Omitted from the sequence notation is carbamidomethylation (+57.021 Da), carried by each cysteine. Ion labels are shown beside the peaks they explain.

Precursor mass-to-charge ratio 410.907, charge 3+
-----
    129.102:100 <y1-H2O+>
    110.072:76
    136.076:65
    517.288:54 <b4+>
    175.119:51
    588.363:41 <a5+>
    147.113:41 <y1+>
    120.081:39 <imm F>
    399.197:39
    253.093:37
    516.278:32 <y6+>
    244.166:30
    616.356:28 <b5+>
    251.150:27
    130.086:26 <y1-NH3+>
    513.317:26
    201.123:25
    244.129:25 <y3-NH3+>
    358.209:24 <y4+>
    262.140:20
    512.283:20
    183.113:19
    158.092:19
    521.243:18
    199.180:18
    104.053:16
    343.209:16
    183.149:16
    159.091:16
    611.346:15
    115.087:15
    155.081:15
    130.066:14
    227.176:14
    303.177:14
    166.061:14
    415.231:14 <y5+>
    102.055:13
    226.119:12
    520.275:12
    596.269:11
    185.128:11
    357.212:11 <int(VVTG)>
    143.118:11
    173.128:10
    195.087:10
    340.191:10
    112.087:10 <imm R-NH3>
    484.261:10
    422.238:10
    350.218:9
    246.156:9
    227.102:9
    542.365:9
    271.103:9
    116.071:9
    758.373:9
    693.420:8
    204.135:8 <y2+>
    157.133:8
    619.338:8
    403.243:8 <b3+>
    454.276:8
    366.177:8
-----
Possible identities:
1. RFVNVVTGPGGK 90%
Formula: C55H91N17O15
Calculated monoisotopic mass: 1229.6881 Da
Explained intensity: 34%
Protein: 40S ribosomal protein S30 (NCU06048, V5IMG5)
Position in protein: 43-54
Species: Neurospora crassa
Measured neutral mass: 1229.699 Da

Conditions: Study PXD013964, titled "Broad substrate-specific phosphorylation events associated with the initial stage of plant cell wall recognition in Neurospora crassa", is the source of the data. The sample was sourced from Neurospora crassa. Experimental condition: strain: FGSC 2489; genotype: wild type; medium: Vogel's salts, pre-grown on 2% sucrose; treatment: glucomannodextrins; dose: 2 mM; time: 2 minute. For digestion, trypsin was used. The instrument in this experiment was Q Exactive.